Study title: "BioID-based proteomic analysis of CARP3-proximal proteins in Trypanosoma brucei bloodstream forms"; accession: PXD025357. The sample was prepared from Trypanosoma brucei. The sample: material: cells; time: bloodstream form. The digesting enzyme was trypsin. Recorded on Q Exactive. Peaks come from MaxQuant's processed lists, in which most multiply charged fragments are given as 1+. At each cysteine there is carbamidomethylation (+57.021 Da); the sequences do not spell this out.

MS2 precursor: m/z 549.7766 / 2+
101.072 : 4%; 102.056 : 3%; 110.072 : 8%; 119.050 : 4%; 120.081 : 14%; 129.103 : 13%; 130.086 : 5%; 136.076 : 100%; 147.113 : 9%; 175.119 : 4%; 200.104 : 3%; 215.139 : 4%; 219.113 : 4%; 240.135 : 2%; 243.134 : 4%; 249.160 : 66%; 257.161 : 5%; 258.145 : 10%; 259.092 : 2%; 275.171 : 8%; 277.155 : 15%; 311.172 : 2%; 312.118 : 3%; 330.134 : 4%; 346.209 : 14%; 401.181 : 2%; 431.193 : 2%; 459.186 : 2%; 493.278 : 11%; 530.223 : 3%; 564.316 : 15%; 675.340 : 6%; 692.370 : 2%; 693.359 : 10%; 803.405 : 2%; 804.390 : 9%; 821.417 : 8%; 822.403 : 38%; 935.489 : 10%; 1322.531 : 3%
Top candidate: YLEQ(+0.98)AFAQK
Confidence: secure, 99%
Mods: deamidation on Q4 | Mass error: -0.6 ppm | Bonds covered: 8 of 8 | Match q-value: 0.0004 | Observed mass: 1097.539 Da | Residues the ladder does not order: none
Peaks accounted for: 101.072 [immonium Q] | 102.056 [immonium E] | 120.081 [immonium F] | 129.103 [y1-18] | 130.086 [y1-17] | 136.076 [immonium Y] | 147.113 [y1] | 200.104 [int AQ] | 215.139 [int LE-28] | 219.113 [int AF] | 243.134 [int LE] | 249.160 [a2] | 257.161 [y2-18] | 258.145 [y2-17] | 259.092 [int EQ(+0.98)] | 275.171 [y2] | 277.155 [b2] | 346.209 [y3] | 493.278 [y4] | 564.316 [y5] | 693.359 [y6] | 804.390 [y7-18] | 822.403 [y7] | 935.489 [y8]